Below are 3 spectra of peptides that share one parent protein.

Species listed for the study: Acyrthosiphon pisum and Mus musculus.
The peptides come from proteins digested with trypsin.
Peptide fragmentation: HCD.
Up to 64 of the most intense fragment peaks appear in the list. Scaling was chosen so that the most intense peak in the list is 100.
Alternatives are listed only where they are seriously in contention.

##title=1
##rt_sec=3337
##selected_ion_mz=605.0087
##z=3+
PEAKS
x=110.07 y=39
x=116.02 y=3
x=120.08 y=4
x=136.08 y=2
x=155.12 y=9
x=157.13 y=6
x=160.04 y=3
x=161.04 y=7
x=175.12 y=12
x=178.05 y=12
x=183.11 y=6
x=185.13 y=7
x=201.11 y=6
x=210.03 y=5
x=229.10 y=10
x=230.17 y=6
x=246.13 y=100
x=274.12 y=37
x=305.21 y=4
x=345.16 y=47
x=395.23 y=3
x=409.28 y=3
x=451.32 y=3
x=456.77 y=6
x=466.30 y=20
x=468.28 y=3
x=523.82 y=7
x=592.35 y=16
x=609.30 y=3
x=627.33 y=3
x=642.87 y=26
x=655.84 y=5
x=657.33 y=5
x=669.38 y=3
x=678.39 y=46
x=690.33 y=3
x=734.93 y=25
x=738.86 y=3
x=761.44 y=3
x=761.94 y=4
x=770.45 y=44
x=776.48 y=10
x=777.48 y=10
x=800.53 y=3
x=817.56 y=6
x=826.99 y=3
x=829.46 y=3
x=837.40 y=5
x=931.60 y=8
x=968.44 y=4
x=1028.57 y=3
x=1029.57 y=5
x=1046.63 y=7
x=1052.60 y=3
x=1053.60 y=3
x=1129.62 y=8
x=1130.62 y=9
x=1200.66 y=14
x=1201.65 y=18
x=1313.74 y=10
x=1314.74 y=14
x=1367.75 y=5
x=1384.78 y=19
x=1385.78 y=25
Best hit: C(cam)LALATHDNPLK(tmtpro)R
How sure: 99%
What each peak is: a2 = 246.13; b3 = 345.16; y9++ = 678.39; y11++ = 770.45; Imm-H = 110.07; b2 = 274.12; y8++ = 642.87; y10++ = 734.93; y5++ = 466.30; y7++ = 592.35; y1 = 175.12; y5 = 931.60; y6++ = 523.82; y6 = 1046.63; int(LA) = 185.13; y4 = 817.56; int(LA-CO) = 157.13; intact tag = 305.21; y11-NH3++ = 761.94; y4-NH3 = 800.53; y9-H2O++ = 669.38; y4++ = 409.28; y12++ = 826.99; y11-H2O++ = 761.44

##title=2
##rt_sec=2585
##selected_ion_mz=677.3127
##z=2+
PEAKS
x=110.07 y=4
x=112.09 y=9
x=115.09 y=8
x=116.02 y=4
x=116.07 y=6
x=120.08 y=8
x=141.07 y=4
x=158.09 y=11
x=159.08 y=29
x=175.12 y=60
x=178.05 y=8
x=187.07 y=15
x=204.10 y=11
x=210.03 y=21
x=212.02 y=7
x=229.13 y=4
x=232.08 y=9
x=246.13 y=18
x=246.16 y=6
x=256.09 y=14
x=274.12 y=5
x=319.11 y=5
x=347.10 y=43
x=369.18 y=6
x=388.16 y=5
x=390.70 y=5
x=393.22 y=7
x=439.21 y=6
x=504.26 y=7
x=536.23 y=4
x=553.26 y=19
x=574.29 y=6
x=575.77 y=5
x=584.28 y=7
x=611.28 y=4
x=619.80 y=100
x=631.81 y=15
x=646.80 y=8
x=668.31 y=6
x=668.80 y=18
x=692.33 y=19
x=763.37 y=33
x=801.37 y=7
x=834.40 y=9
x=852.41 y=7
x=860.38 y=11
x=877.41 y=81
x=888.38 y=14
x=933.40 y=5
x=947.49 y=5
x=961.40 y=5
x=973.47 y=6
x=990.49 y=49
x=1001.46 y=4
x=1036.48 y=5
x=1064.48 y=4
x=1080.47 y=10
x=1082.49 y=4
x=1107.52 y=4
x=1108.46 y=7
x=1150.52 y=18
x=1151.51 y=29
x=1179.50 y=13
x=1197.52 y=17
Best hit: DAC(cam)LNARC(cam)FAR
How sure: 99%
What each peak is: y10++ = 619.80; y7-NH3 = 877.41; y1 = 175.12; y8-NH3 = 990.49; b3 = 347.10; y6-NH3 = 763.37; a2 = 159.08; a10 = 1151.51; y4 = 553.26; y5-NH3 = 692.33; prec-NH3++ = 668.80; y9-NH3 = 1150.52; int(C(cam)L-CO) = 246.13; b2 = 187.07; b10 = 1179.50; y1-NH3 = 158.09; a9 = 1080.47; Imm-R-NH3 = 112.09; int(AC(cam)) = 232.08; Imm-F = 120.08; y9++ = 584.28; b7 = 801.37; y8++ = 504.26; b9 = 1108.46; y3 = 393.22; y2 = 246.16; y7-NH3++ = 439.21; prec-H2O++ = 668.31; a3 = 319.11; b8 = 961.40; y6++ = 390.70; y9-NH3++ = 575.77; a8 = 933.40; int(C(cam)L) = 274.12; int(C(cam)LN) = 388.16; y10-NH3++ = 611.28; y2-NH3 = 229.13; y4-NH3 = 536.23

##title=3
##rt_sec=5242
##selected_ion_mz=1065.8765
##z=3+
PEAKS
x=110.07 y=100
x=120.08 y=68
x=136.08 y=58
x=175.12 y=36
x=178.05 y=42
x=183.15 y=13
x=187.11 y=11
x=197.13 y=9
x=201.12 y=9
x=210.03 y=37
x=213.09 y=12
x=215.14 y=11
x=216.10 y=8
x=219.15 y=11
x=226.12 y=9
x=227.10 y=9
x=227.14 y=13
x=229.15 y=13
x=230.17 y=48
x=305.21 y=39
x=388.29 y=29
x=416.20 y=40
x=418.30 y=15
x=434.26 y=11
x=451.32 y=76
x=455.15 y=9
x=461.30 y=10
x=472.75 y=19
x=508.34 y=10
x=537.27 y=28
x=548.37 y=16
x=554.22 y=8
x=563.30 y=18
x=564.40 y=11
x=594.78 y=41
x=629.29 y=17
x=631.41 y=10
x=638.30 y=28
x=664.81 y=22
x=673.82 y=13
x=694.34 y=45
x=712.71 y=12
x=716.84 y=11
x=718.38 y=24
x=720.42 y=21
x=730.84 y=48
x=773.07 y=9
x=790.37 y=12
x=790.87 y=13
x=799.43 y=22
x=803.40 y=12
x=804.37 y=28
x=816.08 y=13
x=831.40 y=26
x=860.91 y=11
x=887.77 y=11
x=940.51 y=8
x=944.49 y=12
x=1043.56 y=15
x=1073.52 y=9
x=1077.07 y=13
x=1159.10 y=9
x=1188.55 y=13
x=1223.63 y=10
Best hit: (tmtpro)-EEMHLEDSANFIK(tmtpro)YETNLTFVG
How sure: 99%
What each peak is: Imm-H = 110.07; Imm-F = 120.08; Imm-Y = 136.08; b10++ = 730.84; b3 = 694.34; b7++ = 594.78; b4++ = 416.20; intact tag = 305.21; b11++ = 804.37; b8++ = 638.30; b6++ = 537.27; b4 = 831.40; b9-H2O++ = 664.81; b5++ = 472.75; b2 = 563.30; b8-H2O++ = 629.29; b9++ = 673.82; b13++ = 1077.07; b7 = 1188.55; a4 = 803.40; b5 = 944.49; b1 = 434.26; b12++ = 860.91; int(LT) = 215.14; b6 = 1073.52; int(LT-H2O) = 197.13; int(TN) = 216.10

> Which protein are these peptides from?
Sarcoplasmic/endoplasmic reticulum calcium ATPase 2 (Atp2a2, O55143, Mus musculus).

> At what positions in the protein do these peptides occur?
CLALATHDNPLKR (560-572), EEMHLEDSANFIKYETNLTFVG (573-594), DACLNARCFAR (667-677).

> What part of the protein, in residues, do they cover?
46 of 1044 residues covered (4%).